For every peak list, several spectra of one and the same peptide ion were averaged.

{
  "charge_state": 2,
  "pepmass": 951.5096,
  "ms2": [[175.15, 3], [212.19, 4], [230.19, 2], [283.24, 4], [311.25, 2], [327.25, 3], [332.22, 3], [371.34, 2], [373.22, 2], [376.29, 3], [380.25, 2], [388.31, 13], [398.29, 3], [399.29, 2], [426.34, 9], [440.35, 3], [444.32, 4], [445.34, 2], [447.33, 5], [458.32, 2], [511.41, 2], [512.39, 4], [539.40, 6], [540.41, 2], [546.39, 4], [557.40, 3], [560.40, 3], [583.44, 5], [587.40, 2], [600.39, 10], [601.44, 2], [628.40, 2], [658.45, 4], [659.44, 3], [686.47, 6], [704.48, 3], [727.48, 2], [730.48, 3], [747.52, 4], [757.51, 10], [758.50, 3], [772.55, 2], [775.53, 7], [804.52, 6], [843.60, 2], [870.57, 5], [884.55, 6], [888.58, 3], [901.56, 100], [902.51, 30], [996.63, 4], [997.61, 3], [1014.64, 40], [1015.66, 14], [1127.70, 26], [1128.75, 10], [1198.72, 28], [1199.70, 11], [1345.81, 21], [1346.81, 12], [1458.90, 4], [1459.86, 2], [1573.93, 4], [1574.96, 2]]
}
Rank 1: AGTVDLFAILPGFPDNVR
Certainty: very high
Other possibilities: none
Molecular formula: C88H136N22O25; Matched intensity: 84%; Order taken from the database: A1-T3, G12-F13, P14-D15, N16-V17
Annotation:
175.15,y1
212.19,b3-H2O
230.19,b3
311.25,b4-H2O
371.34,y3-NH3
388.31,y3
426.34,b5-H2O
444.32,b5
539.40,b6-H2O
540.41,b6-H2O M+1
557.40,b6
583.44,y5-NH3
600.39,y5
601.44,y5 M+1
686.47,b7-H2O
704.48,b7
757.51,b8-H2O
775.53,b8
804.52,y7
870.57,b9-H2O
884.55,y8-NH3
888.58,b9
901.56,y8
902.51,y8 M+1
996.63,y9-H2O
1014.64,y9
1015.66,y9 M+1
1127.70,y10
1128.75,y10 M+1
1198.72,y11
1199.70,y11 M+1
1345.81,y12
1346.81,y12 M+1
1458.90,y13
1459.86,y13 M+1
1573.93,y14
1574.96,y14 M+1

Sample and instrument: Species of origin: Zea mays. MS2 fragmentation method: HCD. Low-resolution MS/MS; allow 0.5 m/z on fragment masses.